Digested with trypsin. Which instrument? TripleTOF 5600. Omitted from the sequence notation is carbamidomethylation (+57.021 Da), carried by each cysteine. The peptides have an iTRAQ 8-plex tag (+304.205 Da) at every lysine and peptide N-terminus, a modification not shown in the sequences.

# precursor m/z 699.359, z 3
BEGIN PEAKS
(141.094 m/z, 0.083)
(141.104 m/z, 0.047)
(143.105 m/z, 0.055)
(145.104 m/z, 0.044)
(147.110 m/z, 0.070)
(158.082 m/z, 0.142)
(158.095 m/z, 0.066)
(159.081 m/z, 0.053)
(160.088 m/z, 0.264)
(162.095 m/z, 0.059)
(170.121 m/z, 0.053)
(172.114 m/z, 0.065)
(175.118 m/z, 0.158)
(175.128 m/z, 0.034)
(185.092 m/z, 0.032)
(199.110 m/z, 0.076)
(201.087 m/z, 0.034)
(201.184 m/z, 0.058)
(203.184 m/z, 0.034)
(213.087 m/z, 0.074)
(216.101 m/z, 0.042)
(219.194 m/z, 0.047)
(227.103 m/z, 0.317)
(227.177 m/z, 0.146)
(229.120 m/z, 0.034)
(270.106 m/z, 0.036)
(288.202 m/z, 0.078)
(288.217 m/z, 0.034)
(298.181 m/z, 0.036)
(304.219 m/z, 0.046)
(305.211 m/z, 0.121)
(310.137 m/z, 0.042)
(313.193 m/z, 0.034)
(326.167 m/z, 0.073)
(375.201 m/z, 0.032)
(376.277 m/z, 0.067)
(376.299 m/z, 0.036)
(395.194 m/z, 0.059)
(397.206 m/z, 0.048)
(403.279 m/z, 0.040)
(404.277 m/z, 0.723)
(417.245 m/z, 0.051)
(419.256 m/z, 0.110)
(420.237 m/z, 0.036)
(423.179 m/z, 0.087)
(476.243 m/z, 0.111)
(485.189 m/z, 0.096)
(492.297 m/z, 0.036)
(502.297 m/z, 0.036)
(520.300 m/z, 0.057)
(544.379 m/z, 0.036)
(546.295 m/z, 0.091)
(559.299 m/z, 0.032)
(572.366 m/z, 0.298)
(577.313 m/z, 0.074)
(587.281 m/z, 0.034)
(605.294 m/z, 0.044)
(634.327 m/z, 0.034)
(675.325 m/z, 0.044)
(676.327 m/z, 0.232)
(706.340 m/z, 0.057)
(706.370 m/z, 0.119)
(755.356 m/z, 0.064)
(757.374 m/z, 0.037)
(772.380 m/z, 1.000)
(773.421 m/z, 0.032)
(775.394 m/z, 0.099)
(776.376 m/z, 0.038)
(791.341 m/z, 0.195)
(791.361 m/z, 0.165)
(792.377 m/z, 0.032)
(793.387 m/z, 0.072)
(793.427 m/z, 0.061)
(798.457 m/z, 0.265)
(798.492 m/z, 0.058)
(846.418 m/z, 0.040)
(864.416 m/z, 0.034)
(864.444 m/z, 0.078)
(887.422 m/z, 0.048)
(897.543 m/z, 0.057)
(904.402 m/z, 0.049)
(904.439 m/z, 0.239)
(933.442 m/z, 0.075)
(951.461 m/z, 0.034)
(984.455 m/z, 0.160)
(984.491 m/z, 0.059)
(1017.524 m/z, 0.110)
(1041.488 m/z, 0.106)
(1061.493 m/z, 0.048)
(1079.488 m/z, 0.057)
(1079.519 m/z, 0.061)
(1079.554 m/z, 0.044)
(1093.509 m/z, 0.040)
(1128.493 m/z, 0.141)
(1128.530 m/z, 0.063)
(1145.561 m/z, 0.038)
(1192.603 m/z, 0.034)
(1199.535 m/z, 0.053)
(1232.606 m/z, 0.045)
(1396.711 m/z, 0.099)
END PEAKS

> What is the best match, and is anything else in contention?
VPAPEVASGPDPEEEIR, 99%

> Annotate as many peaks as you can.
ion	m/z
y6	772.380
b1	404.277
b3	572.366
b5	798.457
y8	984.455
y1	175.118
tag ion	305.211
y9	1041.488
internal-PEEE	485.189
y4	546.295
y2	288.202
internal-PEV	326.167
y1-NH3	158.095
y6-NH3	755.356
y10	1128.530
internal-PAPE	395.194
b6	897.543
y11	1199.535
y3	417.245
internal-APEV	397.206
y7	887.422
y5	675.325
internal-PDP	310.137
a3	544.379
internal-GPD	270.106

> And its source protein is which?
KN motif and ankyrin repeat domain-containing protein 2 (Kank2, Q8BX02), residues 563 to 579.